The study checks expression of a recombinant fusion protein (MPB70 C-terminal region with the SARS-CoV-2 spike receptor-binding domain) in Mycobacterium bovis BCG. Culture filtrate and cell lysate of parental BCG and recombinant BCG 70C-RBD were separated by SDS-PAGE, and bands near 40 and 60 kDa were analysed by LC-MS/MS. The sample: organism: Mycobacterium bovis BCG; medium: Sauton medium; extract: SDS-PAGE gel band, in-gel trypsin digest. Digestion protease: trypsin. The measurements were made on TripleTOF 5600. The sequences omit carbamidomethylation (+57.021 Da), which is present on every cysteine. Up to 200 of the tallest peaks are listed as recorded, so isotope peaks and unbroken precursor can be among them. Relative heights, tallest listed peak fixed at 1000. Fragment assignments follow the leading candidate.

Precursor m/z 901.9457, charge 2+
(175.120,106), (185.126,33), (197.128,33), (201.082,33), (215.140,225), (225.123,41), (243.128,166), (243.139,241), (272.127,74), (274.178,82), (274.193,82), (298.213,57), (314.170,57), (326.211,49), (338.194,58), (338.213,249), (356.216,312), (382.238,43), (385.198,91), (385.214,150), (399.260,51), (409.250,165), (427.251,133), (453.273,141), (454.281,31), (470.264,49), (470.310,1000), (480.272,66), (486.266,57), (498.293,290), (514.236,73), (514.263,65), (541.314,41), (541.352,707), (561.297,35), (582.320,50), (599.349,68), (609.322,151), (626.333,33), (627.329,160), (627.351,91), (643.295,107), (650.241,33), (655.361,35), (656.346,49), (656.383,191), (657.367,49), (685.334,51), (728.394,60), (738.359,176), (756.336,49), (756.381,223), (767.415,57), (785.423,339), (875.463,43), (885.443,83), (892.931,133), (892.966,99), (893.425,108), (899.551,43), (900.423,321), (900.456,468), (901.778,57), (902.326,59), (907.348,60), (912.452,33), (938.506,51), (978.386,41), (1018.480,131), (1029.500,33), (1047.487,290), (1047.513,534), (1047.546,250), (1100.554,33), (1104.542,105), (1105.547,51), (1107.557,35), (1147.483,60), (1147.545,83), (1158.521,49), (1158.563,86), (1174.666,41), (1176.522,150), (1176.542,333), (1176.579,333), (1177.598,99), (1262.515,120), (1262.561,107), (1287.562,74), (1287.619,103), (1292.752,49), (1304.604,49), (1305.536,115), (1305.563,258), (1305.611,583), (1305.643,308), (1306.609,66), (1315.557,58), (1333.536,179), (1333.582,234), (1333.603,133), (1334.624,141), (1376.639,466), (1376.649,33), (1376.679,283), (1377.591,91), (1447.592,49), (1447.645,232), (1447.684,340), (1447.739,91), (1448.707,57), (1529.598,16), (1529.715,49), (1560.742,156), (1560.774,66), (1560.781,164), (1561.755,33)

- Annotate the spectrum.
  y1: 175.120
internal LA: 185.126
internal PV: 197.128
a2: 215.140
b2-H2O: 225.123
b2: 243.139
internal AAQ[Deamidated]: 272.127
y2: 274.193
internal LLA: 298.213
b3-H2O: 338.213
b3: 356.216
internal LAAQ[Deamidated]: 385.214
a4: 399.260
b4-H2O: 409.250
b4: 427.251
y4-NH3: 453.273
y4-NH3 13C: 454.281
y4: 470.310
b5-H2O: 480.272
b5: 498.293
y5: 541.352
a6: 599.349
b6-H2O: 609.322
b6: 627.329
y6: 656.383
a7: 728.394
b7-H2O: 738.359
b7: 756.381
y7-H2O: 767.415
y7: 785.423
b8-H2O: 885.443
prec-H2O++: 892.931
prec-H2O++ 13C: 893.425
b9: 1018.480
y9-H2O: 1029.500
y9: 1047.513
b10: 1147.545
y10-H2O: 1158.563
y10: 1176.542
b11: 1262.561
y11-H2O: 1287.562
y11: 1305.611
y11 13C: 1306.609
b12-H2O: 1315.557
b12: 1333.582
y12: 1376.639
y13: 1447.684
y13 13C: 1448.707
b14: 1529.715
y14: 1560.742
y14 13C: 1561.755

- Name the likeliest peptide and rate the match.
  ELLAAQ[Deamidated]EFDEDAPVVR (prob. 99%)

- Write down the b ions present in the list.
  b2, b3, b4, b5, b6, b7, b9, b10, b11, b12 and b14.

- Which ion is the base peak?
  Ion y4 is the peak at m/z 470.310: the last 4 residues (PVVR), charge 1+.